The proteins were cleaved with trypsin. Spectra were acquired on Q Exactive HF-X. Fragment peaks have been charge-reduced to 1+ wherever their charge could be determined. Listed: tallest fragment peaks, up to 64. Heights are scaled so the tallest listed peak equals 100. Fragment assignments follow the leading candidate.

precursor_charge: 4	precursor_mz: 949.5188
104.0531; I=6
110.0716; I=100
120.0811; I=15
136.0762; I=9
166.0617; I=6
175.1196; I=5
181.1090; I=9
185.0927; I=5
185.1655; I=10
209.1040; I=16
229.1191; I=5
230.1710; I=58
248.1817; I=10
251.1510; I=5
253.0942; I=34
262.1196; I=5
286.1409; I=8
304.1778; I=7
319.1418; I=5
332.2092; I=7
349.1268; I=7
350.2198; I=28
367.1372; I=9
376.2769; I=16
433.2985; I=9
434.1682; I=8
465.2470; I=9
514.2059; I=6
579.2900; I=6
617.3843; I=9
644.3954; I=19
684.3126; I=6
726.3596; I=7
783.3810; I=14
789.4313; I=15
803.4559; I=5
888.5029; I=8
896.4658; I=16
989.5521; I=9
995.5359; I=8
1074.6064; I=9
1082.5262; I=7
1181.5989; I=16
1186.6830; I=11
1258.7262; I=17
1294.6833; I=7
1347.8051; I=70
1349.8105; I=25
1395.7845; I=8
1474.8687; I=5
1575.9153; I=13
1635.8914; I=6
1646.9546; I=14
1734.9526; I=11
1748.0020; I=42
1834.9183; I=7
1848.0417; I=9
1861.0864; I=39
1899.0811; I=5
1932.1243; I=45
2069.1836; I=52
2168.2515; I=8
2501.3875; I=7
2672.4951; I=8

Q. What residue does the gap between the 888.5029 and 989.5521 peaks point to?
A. It works out to 101.0492, which fits threonine (T) (residue mass 101.0477).

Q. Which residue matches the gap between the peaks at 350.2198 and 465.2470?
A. A gap of 115.0272 fits aspartate (D), residue mass 115.0269.

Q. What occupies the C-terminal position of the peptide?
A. Lysine (K).

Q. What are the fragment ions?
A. imm(M) 104.0531, imm(H) 110.0716, imm(F) 120.0811, int. HA-CO 181.1090, int. PS 185.0927, a(2) 185.1655, int. HA 209.1040, int. VE 229.1191, tag ion 230.1710, int. IH 251.1510, int. HD 253.0942, int. NF 262.1196, int. VEG 286.1409, int. NFG 319.1418, b(3)-H2O 332.2092, b(3) 350.2198, int. HDN 367.1372, y(1) 376.2769, y(2) 433.2985, int. DNFG 434.1682, b(4) 465.2470, int. HDNF 514.2059, b(5) 579.2900, y(4) 617.3843, b(6) 726.3596, b(7) 783.3810, y(6) 789.4313, y(7) 888.5029, b(8) 896.4658, y(8) 989.5521, b(9) 995.5359, b(11) 1181.5989, b(12) 1294.6833, y(10) 1474.8687, y(11) 1575.9153, y(12) 1646.9546, y(13) 1748.0020, y(14) 1861.0864, y(15) 1932.1243, y(16) 2069.1836, y(17) 2168.2515, y(20) 2501.3875

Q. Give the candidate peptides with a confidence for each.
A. VIHDNFGIVEGLMTTVHAITATQK[TMT6plex]TVDGPSGK[TMT6plex]
Assignment confidence: 0.99

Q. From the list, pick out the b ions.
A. b3, b4, b5, b6, b7, b8, b9, b11 and b12.